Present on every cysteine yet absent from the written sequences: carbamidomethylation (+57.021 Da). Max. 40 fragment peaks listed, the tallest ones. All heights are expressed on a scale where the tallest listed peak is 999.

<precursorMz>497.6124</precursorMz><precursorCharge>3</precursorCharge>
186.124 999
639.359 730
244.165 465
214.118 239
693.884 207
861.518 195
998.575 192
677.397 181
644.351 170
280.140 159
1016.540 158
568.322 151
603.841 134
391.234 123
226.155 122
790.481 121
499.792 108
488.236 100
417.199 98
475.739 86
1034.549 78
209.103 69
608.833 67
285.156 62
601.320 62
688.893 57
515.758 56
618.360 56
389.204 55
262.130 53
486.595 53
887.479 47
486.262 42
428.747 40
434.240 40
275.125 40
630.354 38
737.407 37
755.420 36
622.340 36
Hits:
1. NVAAHHAISAKFPK | almost certain
Mods: none; Elemental formula: C68H107N21O17; Theoretical neutral mass: 1489.8154 Da; Precursor error: -0.0 ppm; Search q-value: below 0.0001; From protein: Calnexin-like protein (CTHT_0053590, G0SBH4); Organism: Chaetomium thermophilum; Neutral mass: 1489.815 Da; Residues whose order the peaks leave open: S9-K11, P13-K14
Peak annotations:
* 186.124 = a2
* 209.103 = int. AH
* 214.118 = b2
* 226.155 = y2-H2O
* 244.165 = y2
* 275.125 = int. HH
* 280.140 = int. AAH
* 285.156 = b3
* 391.234 = y3
* 417.199 = int. AAHH
* 434.240 = int. SAKF
* 499.792 = y9(2+)
* 568.322 = y10(2+)
* 603.841 = y11(2+)
* 630.354 = y12-H2O(2+)
* 639.359 = y12(2+)
* 677.397 = y6
* 688.893 = y13(2+)
* 790.481 = y7
* 861.518 = y8
* 998.575 = y9

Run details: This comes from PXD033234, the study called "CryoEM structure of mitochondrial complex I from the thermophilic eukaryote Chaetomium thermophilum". The origin of the sample is Thermochaetoides thermophila. Sample details: material: purified mitochondrial complex I. The proteins were cleaved with trypsin. Acquisition details: instrument Orbitrap Fusion Lumos, fragmentation HCD.